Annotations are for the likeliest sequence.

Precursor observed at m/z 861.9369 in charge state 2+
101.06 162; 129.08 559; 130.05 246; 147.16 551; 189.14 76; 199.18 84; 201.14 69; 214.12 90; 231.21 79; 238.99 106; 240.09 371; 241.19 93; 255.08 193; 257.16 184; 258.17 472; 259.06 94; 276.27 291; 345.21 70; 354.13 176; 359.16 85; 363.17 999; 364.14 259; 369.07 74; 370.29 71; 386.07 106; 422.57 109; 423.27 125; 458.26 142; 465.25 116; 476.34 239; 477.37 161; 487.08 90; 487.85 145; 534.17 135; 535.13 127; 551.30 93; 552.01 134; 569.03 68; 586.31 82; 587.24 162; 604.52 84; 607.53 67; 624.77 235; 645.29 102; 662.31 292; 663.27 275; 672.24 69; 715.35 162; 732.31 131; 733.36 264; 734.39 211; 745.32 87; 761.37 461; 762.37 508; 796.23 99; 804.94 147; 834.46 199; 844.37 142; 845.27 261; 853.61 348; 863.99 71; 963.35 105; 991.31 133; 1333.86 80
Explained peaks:
- y1 +K, 147.16
- y2 +E, 276.27
- y3 +S, 363.17
- y4 +I, 476.34
- y6 +QQ, 732.31
- b4, 534.17
- b5 +Q, 662.31
- b6 +V, 761.37
- y1-H2O, 129.08
- y2-H2O, 258.17
- y3-H2O, 345.21
- y4-H2O, 458.26
- y6-NH3, 715.35
- b2-NH3, 255.08
- b3-NH3, 354.13
- b5-NH3, 645.29
- a6, 733.36
- a7, 834.46
- y5-H2O or y10-H2O(2+), 586.31
- b7-H2O or y7-NH3, 844.37
- y3 isotope, 364.14
Likeliest peptide: DRVYQVTEQQISEK [0.99]
PTMs: none | Molecular formula: C73H119N21O27 | Monoisotopic mass: 1721.8584 Da | Cleavages seen: 8 of 13 | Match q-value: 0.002 | Neutral mass: 1721.859 Da

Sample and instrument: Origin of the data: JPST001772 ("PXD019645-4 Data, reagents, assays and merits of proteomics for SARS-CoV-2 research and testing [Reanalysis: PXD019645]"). Protease used: trypsin. Measurements were performed with Orbitrap Fusion Lumos as the instrument. MS2 resolution: low (0.5 m/z tolerance).